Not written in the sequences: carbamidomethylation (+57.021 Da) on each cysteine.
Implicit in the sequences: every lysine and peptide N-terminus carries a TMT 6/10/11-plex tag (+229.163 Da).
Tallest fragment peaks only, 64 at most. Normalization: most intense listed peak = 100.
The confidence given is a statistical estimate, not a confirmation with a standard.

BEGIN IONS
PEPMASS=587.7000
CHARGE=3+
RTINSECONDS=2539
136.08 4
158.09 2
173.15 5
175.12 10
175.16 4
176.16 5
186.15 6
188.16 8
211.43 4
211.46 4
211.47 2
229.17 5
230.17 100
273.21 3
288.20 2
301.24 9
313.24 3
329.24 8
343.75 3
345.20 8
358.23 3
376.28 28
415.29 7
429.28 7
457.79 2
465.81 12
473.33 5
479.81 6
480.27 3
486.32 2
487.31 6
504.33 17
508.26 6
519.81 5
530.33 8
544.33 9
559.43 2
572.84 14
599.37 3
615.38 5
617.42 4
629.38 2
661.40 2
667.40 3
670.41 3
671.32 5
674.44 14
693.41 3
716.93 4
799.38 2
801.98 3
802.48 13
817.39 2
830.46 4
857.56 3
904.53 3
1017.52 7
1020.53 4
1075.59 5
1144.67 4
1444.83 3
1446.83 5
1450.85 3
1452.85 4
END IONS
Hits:
  VKGNTEGLQK [confident]
Molecular formula: C69[13C]12H140N17[15N]3O22; Monoisotopic mass: 1760.0765 Da; Error: +1.0 ppm; Intensity explained: 56%; Bonds covered: 8 of 9; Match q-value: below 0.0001; Protein: Apolipoprotein A-IV (Apoa4, P06728); Residues: 278-287; Species: Mus musculus; Precursor neutral mass: 1760.078 Da; Residues whose order the peaks leave open: G3-N4
Marked peaks:
| m/z | ion |
|---|---|
| 230.17 | cleaved tag |
| 301.24 | a1 |
| 329.24 | b1 |
| 343.75 | b2++ |
| 376.28 | y1 |
| 429.28 | b4++ |
| 479.81 | b5++ |
| 486.32 | y2-H2O |
| 487.31 | y2-NH3 |
| 504.33 | y2 |
| 544.33 | b6++ |
| 572.84 | b7++ |
| 617.42 | y3 |
| 629.38 | b8++ |
| 674.44 | y4 |
| 693.41 | b9++ |
| 716.93 | y9++ |
| 857.56 | b4 |
| 904.53 | y6 |
| 1075.59 | y8 |
| 1144.67 | b7 |

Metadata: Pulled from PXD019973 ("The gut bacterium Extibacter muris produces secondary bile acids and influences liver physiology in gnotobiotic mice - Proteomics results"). Source organism: Mus musculus. Conditions of this sample: material: liver. Digestion of the proteins employed trypsin. The data come from Q Exactive HF.